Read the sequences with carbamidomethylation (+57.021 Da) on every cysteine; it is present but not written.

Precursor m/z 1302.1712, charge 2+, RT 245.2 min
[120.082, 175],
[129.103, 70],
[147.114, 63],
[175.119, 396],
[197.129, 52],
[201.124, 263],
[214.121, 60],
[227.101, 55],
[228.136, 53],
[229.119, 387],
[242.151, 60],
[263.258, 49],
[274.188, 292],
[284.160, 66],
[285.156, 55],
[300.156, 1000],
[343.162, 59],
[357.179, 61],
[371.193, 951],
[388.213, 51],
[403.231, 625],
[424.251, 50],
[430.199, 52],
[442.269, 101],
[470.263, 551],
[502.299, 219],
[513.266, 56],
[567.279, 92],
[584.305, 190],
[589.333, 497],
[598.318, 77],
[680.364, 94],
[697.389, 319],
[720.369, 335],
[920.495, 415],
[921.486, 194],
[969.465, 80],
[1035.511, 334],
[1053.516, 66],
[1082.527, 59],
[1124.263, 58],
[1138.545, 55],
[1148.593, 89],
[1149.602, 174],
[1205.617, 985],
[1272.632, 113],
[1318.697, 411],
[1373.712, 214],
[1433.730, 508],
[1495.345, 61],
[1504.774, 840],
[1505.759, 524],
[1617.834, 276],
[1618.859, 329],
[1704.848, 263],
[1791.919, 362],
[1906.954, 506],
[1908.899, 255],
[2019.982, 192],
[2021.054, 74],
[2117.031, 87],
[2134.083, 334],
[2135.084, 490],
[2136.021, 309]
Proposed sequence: DLAAVNLDSSLADLGLDSLMSVEVR [near certain]
Modified residues: none
Theoretical neutral mass: 2602.3160 Da
Protein: Fatty acid synthase (FASN, P49327)
Protein positions: 2139-2163
Organism: Homo sapiens
Peak identities: y1 = 175.119; a2 = 201.124; int(VN) = 214.121; int(NL) = 228.136; b2 = 229.119; int(AAV) = 242.151; y2 = 274.188; int(AVN) = 285.156; b3 = 300.156; int(NLD) = 343.162; int(ADLG) = 357.179; b4 = 371.193; y3 = 403.231; a5 = 442.269; b5 = 470.263; y4 = 502.299; b6-NH3 = 567.279; b6 = 584.305; y5 = 589.333; b7-NH3 = 680.364; b7 = 697.389; y6 = 720.369; y8 = 920.495; b10-NH3 = 969.465; y9 = 1035.511; b11-NH3 = 1082.527; y10 = 1148.593; y11 = 1205.617; y12 = 1318.697; y13 = 1433.730; y14 = 1504.774; y17 = 1791.919; y18 = 1906.954; y20-NH3 = 2117.031; y20 = 2134.083; y20 13C = 2135.084

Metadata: The sample was sourced from Homo sapiens. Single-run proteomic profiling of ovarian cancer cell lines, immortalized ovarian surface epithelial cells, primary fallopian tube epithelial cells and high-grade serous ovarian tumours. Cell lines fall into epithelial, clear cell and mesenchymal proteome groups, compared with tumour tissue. Recorded for this sample: material: cell line; clinical group: cervical cancer; strain: ME180C13. The enzyme used for digestion was trypsin. Ions fragmented via HCD.